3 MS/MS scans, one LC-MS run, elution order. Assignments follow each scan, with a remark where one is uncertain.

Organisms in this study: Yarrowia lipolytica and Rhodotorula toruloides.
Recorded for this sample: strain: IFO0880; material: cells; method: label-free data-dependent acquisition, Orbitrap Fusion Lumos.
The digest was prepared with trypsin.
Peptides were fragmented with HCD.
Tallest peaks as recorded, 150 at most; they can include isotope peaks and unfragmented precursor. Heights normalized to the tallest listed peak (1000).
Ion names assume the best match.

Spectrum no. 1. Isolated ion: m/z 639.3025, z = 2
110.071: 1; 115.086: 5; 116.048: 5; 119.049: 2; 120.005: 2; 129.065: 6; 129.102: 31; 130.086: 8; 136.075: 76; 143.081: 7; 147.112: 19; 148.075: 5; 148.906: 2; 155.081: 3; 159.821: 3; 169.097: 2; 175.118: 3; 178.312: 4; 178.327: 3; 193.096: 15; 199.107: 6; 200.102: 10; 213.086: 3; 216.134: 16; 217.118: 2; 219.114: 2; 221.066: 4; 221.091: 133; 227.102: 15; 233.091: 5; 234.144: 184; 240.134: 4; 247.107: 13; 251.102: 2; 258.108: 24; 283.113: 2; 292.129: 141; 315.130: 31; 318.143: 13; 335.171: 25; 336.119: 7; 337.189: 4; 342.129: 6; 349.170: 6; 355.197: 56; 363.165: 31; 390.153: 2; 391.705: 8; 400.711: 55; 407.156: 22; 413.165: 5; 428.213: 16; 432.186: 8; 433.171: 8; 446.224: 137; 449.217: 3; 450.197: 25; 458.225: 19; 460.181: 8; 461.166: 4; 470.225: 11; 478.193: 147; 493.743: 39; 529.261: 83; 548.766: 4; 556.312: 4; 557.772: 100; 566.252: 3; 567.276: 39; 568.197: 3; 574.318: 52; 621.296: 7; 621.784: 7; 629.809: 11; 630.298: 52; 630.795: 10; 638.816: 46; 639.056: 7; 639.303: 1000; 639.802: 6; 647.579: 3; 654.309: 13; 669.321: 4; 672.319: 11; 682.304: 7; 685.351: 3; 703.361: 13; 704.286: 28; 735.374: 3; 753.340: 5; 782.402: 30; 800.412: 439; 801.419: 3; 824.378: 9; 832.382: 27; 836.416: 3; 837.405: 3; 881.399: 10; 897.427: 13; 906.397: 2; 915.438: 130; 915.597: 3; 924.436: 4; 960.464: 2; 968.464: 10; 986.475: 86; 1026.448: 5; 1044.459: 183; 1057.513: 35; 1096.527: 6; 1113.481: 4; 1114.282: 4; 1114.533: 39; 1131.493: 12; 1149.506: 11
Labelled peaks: y1+ +K (147.112) | y2+ +S (234.144) | y3+ +D (349.170) | y4+ +P (446.224) | y5+ +K (574.318) | y6+ +E (703.361) | y7+ +P (800.412) | y7++ (400.711) | y8+ +D (915.438) | y8++ (458.225) | y9+ +A (986.475) | y9++ (493.743) | y10+ +A (1057.513) | y10++ (529.261) | y11+ +G (1114.533) | y11++ (557.772) | b2+ +YG (221.091) | b3+ +A (292.129) | b4+ +A (363.165) | b5+ +D (478.193) | b7+ +PE (704.286) | b8+ +K (832.382) | b10+ +PD (1044.459) | b11+ +S (1131.493) | b11++ (566.252) | y1-H2O+ (129.102) | y1-NH3+ (130.086) | y2-H2O+ (216.134) | y2-NH3+ (217.118) | y4-H2O+ (428.213) | y5-H2O+ (556.312) | y6-H2O+ (685.351) | y7-H2O+ (782.402) | y7-H2O++ (391.705) | y8-H2O+ (897.427) | y8-H2O++ (449.217) | y9-H2O+ (968.464) | y11-H2O+ (1096.527) | y11-H2O++ (548.766) | b5-H2O+ (460.181) | b10-H2O+ (1026.448) | b11-H2O+ (1113.481) | a2+ (193.096) | a4+ (335.171) | a5+ (450.197) | prec-H2O++ (630.298) | prec++ (639.303) | internal AA-CO (115.086) | internal GA (129.065) | internal AA (143.081) | internal PE-CO (199.107) | internal GAA (200.102) | internal DP (213.086) | internal PE (227.102) | internal AAD (258.108) | internal GAAD (315.130) | internal PEK-H2O (337.189) | internal DPE (342.129) | internal PEK (355.197) | internal ADPE (413.165) | internal DPEK (470.225) | internal PEKPD (567.276) | internal PEKPDS (654.309) | Imm-Y (136.075) | prec-H2O++ 13C (630.795) | prec++ 13C (639.802) | y7+ 13C (801.419)
Peptide: YGAADPEKPDSK
Assignment confidence: 0.99
Molecular formula: C55H84N14O21 | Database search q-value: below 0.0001 | Precursor neutral mass: 1276.590 Da

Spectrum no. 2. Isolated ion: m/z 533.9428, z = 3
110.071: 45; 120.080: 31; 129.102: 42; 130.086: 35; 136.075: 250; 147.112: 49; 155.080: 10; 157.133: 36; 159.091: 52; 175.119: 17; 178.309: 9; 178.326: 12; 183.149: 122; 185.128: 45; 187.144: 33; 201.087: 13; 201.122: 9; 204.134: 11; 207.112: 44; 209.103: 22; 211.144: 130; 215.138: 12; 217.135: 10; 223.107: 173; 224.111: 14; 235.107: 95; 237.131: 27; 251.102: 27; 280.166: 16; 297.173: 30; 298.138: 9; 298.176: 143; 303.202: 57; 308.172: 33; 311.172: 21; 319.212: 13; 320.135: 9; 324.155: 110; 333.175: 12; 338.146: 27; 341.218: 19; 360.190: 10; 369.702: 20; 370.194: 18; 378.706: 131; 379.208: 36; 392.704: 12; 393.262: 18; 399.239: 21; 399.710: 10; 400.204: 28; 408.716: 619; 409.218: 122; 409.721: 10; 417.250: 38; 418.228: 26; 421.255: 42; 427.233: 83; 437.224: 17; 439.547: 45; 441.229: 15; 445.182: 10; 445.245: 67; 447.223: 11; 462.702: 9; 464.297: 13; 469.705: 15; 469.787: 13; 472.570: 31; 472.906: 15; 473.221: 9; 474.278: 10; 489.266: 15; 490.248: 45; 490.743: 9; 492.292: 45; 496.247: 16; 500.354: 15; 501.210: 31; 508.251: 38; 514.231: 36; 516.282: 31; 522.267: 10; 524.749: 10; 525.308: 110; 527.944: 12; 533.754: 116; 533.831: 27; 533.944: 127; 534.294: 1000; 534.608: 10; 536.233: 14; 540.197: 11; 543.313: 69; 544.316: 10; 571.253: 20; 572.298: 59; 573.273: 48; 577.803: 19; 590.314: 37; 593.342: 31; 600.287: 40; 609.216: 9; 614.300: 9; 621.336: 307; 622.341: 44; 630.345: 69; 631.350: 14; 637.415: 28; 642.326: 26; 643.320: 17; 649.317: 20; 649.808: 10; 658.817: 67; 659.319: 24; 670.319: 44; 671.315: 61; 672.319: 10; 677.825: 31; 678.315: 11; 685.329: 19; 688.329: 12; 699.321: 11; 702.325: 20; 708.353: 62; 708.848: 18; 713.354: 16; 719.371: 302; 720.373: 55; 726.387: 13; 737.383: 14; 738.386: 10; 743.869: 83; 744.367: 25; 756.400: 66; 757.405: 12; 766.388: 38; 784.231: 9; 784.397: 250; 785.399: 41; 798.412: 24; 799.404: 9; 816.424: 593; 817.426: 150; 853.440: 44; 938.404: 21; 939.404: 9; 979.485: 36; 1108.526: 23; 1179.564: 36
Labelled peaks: y1+ +K (147.112) | y3+ +GV (303.202) | y4+ +D (418.228) | y5+ +A (489.266) | y6+ +T[Dehydrated] (572.298) | y7+ +F (719.371) | y7++ (360.190) | y8+ +P (816.424) | y8++ (408.716) | y9+ +Y (979.485) | y9++ (490.248) | y10+ +E (1108.526) | y11+ +A (1179.564) | y12++ +H (658.817) | y12+++ (439.547) | y13++ +V (708.353) | y13+++ (472.570) | y14++ +A (743.869) | y14+++ (496.247) | b2+ +LA (185.128) | b4+ +VH (421.255) | b5+ +A (492.292) | b6+ +E (621.336) | b6++ (311.172) | b7+ +Y (784.397) | b7++ (392.704) | b8++ +P (441.229) | b12++ (649.317) | b13++ +G (677.825) | y1-H2O+ (129.102) | y1-NH3+ (130.086) | y8-H2O+ (798.412) | y8-NH3+ (799.404) | y8-H2O++ (399.710) | y8-NH3++ (400.204) | y12-H2O++ (649.808) | b5-H2O+ (474.278) | b7-H2O+ (766.388) | a2+ (157.133) | a4+ (393.262) | a5+ (464.297) | a6+ (593.342) | a7+ (756.400) | prec-H2O+++ (527.944) | prec+++ (533.944) | internal T[Dehydrated]A (155.080) | internal AE (201.087) | internal HA (209.103) | internal AVH (308.172) | internal HAE-H2O (320.135) | internal HAE (338.146) | internal AVHA (379.208) | internal HAEY (501.210) | internal PFT[Dehydrated]AD (514.231) | internal PFT[Dehydrated]ADG (571.253) | Imm-H (110.071) | Imm-F (120.080) | Imm-Y (136.075) | y8++ 13C (409.218) | y8++ 13C2 (409.721) | y13+++ 13C (472.906) | b6+ 13C (622.341) | y12++ 13C (659.319) | y7+ 13C (720.373) | y14++ 13C (744.367) | a7+ 13C (757.405) | b7+ 13C (785.399) | y8+ 13C (817.426)
Peptide: LAVHAEYPFT[Dehydrated]ADGVK
Assignment confidence: 0.75
Not ruled out: something else 0.25
Precursor neutral mass: 1598.807 Da

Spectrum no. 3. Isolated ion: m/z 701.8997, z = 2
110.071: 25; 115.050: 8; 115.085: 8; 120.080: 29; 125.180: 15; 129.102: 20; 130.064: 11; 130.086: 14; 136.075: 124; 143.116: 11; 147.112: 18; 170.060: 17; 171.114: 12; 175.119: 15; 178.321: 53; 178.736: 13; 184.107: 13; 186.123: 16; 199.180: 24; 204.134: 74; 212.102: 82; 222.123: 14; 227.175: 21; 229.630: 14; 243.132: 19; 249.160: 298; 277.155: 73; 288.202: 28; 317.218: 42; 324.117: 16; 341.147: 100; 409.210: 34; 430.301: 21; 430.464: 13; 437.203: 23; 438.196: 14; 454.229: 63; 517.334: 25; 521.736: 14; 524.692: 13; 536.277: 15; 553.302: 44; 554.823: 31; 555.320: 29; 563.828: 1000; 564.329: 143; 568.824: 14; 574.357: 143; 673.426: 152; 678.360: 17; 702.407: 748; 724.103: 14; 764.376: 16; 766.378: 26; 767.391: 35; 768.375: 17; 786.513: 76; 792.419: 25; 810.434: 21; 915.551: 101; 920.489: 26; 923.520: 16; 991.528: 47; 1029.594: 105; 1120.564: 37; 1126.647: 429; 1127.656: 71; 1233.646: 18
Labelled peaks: y1+ +K (147.112) | y2+ +G (204.134) | y3+ +I (317.218) | y4+ +I (430.301) | y5+ +S (517.334) | y6+ +G (574.357) | y7+ +V (673.426) | y8+ +L (786.513) | y9+ +E (915.551) | y10+ +N (1029.594) | y11+ +P (1126.647) | y11++ (563.828) | b2+ +YI (277.155) | y1-H2O+ (129.102) | y1-NH3+ (130.086) | y2-H2O+ (186.123) | y11-H2O++ (554.823) | a2+ (249.160) | internal IG-CO (143.116) | internal IG (171.114) | internal PN-CO (184.107) | internal II-CO (199.180) | internal PN (212.102) | internal II (227.175) | internal EL (243.132) | internal PNE (341.147) | internal IPNE (454.229) | internal PNELV (553.302) | Imm-Y (136.075) | y11-H2O++ 13C (555.320) | y11++ 13C (564.329) | y11+ 13C (1127.656)
Peptide: YIPNELVGSIIGK
Assignment confidence: 0.99
Molecular formula: C65H107N15O19 | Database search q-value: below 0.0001 | Precursor neutral mass: 1401.785 Da